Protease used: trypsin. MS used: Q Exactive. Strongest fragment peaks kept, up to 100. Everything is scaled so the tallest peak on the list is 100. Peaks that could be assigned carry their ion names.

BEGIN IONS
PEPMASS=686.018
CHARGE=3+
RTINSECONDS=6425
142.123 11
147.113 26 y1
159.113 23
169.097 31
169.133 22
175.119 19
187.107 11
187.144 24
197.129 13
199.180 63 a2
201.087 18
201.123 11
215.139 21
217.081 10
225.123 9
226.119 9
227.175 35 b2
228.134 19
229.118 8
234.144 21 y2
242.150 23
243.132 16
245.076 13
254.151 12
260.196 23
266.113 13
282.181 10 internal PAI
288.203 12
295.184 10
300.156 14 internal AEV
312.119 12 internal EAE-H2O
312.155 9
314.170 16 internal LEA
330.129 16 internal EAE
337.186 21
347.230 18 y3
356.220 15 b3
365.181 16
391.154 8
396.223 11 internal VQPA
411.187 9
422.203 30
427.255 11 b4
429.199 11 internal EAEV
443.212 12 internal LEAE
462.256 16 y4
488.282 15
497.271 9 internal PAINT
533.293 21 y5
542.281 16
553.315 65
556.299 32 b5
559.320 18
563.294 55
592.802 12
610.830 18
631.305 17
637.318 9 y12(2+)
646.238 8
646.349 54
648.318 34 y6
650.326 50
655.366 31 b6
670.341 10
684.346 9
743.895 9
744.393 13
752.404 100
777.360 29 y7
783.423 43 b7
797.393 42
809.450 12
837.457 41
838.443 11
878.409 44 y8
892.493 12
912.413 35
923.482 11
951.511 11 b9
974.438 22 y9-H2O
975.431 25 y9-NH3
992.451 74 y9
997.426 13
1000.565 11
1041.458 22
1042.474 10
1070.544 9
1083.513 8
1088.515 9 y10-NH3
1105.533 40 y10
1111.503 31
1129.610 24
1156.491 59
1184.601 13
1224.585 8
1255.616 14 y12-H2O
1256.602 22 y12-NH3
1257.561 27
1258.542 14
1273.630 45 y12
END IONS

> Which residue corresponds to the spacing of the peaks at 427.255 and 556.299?
Between the peaks lies a gap of 129.044, matching glutamate (E), for which the residue mass is 129.043.

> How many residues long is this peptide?
Number of residues: 19.

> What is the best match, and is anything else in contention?
LLEAEVQPAINTEDADLSK
Posterior probability: 99%
Could also be: -
Probably co-isolated: LTDEDFSPFGSR (2+), giving y1 175.119, b2 215.139, y5 563.294, y6 650.326, y7 797.393, y9 1041.458, y10 1156.491